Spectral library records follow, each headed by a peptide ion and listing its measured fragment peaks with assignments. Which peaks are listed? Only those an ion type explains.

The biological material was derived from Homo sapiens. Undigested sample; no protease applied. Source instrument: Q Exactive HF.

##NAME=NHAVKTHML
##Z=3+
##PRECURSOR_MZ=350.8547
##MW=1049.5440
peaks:
74.061 / 0.05 T immonium
84.081 / 0.35 K-NH3 immonium
86.097 / 1.00 L/I immonium
87.056 / 0.11 a1
104.053 / 0.52 M immonium
110.072 / 0.46 H immonium
132.102 / 0.29 y1
209.104 / 0.05 HA internal
224.115 / 0.04 a2
235.083 / 0.33 b2-NH3
239.114 / 0.16 TH internal
252.110 / 0.34 b2
263.143 / 0.06 y2
305.138 / 0.05 b3-H2O
306.120 / 0.10 b3-NH3
323.146 / 0.20 b3
370.155 / 0.07 THM internal
400.202 / 0.04 y3
422.216 / 0.04 b4
466.278 / 0.07 VKTH internal
501.249 / 0.04 y4
629.339 / 0.04 y5
$$$$
Est. probability: 0.99

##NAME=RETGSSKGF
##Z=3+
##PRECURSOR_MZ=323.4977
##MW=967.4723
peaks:
74.061 / 0.54 T immonium
84.081 / 0.89 K-NH3 immonium
112.087 / 0.28 R-NH3 immonium
166.086 / 0.22 y1
258.157 / 0.24 a2
263.138 / 0.15 y5++
286.151 / 0.86 b2
342.177 / 0.20 y7++
351.202 / 0.21 y3
359.203 / 0.17 a3
369.189 / 1.00 b3-H2O
387.200 / 0.37 b3
393.199 / 0.14 b8-H2O++
416.225 / 0.15 a4
438.236 / 0.64 y4
444.220 / 0.69 b4
525.266 / 0.40 y5
564.277 / 0.52 y6-H2O
$$$$
Est. probability: 0.99

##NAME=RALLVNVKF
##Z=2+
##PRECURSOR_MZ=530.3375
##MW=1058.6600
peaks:
84.082 / 0.63 K-NH3 immonium
86.097 / 0.99 L/I immonium
87.056 / 0.13 N immonium
120.081 / 0.18 F immonium
166.087 / 0.07 y1
294.182 / 0.20 y2
454.314 / 0.15 b4
553.384 / 0.21 b5
667.426 / 1.00 b6
738.498 / 0.98 a7
766.494 / 0.47 b7
$$$$
Est. probability: 0.98

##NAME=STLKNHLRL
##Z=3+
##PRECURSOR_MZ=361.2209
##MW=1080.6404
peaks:
84.081 / 0.25 K-NH3 immonium
86.097 / 1.00 L/I immonium
132.102 / 0.14 y1
161.092 / 0.16 a2
189.087 / 0.09 b2
288.202 / 0.09 y2
401.286 / 0.17 y3
447.290 / 0.06 y7++
538.345 / 0.16 y4
652.388 / 0.43 y5
780.486 / 0.08 y6
$$$$
Est. probability: 0.99